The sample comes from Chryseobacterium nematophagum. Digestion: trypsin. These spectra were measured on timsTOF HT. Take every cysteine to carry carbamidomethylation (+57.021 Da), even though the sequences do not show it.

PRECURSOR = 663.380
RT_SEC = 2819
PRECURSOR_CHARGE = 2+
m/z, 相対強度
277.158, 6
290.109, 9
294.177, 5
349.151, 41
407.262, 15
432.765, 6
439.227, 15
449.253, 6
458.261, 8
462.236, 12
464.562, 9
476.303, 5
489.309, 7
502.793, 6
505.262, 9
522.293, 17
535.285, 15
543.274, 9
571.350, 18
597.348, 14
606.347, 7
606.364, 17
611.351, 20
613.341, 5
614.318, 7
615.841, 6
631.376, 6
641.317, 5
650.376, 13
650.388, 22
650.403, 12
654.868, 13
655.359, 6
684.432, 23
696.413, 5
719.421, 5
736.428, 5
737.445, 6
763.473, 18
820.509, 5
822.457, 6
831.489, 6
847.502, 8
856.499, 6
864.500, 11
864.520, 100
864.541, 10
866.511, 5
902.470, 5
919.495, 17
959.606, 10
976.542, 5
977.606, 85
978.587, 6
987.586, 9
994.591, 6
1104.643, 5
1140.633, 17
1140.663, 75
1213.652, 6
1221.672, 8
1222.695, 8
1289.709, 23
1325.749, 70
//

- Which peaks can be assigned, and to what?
  407.262 → y3 +LFK
522.293 → y4 +D
650.388 → y5 +K
763.473 → y6 +I
864.520 → y7 +T
432.765 → y7^2
977.606 → y8 +L
489.309 → y8^2
1140.663 → y9 +Y
349.151 → b3 +NAY
462.236 → b4 +L
919.495 → b8
277.158 → y2-17
505.262 → y4-17
847.502 → y7-17
597.348 → y10-18^2
902.470 → b8-17
654.868 → precursor-17^2
1325.749 → precursor
458.261 → int(TIKD)

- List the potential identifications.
  1) NAYLTIKDLFK, 99%

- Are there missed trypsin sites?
  1; cleavage was missed after K7.